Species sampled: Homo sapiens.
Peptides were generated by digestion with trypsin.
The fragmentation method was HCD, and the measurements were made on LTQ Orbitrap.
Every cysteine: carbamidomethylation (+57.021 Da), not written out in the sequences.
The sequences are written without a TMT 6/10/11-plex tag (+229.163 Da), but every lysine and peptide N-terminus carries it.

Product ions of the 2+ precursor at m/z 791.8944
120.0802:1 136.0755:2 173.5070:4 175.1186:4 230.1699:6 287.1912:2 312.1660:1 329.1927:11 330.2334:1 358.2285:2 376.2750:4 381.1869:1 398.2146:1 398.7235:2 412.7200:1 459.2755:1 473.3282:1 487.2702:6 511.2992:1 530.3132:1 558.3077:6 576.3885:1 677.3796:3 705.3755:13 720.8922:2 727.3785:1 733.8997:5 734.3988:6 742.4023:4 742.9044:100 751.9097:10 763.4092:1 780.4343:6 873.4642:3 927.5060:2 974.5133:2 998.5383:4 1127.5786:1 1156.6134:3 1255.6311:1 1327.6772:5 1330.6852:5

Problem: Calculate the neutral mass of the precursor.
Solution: A neutral mass of 1581.774 Da follows from (m/z − 1.00728) × 2.

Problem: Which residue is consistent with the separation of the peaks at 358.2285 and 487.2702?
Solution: The observed gap, 129.0417, agrees with the residue mass of glutamate (E), 129.0426.

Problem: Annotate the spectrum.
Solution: immonium F 120.0802, y1 175.1186, whole tag 230.1699, b1 287.1912, y3-NH3 312.1660, y3 329.1927, a2 330.2334, b2 358.2285, y4-H3PO4 398.2146, a3 459.2755, b3 487.2702, y5-H3PO4 511.2992, a4 530.3132, b4 558.3077, a5 677.3796, b5 705.3755, prec-H3PO4 2+ 742.9044, y8-H3PO4 780.4343, b7 873.4642, y9-H3PO4 927.5060, b8 974.5133, y10-H3PO4 998.5383, y11-H3PO4 1127.5786, b10-H3PO4 1156.6134

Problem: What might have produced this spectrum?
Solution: GAEAFPATLS(ph)PGR
Conf.: 0.99
Other possibilities: none

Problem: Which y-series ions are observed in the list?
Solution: y1 and y3.